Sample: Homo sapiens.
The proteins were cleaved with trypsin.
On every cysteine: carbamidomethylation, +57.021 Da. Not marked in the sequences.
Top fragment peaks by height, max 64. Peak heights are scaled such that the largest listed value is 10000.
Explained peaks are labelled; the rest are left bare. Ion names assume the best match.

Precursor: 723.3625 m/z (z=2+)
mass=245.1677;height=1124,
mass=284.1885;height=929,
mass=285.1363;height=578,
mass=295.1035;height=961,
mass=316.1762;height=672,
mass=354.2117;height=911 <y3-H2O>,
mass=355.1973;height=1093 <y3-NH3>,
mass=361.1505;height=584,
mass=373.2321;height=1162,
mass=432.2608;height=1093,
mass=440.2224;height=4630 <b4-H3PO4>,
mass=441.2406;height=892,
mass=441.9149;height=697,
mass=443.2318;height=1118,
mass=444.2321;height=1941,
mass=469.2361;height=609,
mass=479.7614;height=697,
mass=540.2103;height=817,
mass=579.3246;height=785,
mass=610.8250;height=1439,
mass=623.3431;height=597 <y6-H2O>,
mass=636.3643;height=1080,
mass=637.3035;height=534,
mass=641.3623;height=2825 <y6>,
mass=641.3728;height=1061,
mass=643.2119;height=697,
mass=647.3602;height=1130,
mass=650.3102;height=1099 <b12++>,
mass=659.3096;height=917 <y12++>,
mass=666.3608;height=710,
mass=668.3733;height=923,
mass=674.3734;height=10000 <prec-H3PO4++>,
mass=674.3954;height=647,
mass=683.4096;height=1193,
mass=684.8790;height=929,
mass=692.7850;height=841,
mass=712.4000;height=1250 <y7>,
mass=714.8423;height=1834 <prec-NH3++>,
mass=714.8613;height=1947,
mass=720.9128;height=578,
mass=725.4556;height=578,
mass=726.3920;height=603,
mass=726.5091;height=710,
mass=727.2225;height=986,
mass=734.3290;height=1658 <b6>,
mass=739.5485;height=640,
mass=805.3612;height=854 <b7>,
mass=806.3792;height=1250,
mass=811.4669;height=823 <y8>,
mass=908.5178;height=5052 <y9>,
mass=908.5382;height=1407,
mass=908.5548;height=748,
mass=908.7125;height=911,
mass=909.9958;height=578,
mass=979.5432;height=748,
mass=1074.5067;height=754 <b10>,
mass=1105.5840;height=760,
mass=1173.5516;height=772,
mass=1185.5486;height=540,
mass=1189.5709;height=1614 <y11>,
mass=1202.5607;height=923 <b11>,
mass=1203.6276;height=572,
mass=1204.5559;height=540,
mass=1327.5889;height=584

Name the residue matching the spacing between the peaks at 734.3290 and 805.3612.
Gap: 71.0322 | Match: alanine (A) | Residue mass: 71.0371

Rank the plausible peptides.
KQNS[Phospho]PVAPTAQPK
Match confidence: 0.99

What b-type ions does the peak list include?
b6, b7, b10, b11 and b12.

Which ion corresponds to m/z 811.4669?
The peak at m/z 811.4669 is y8: the last 8 residues (VAPTAQPK), charge 1+.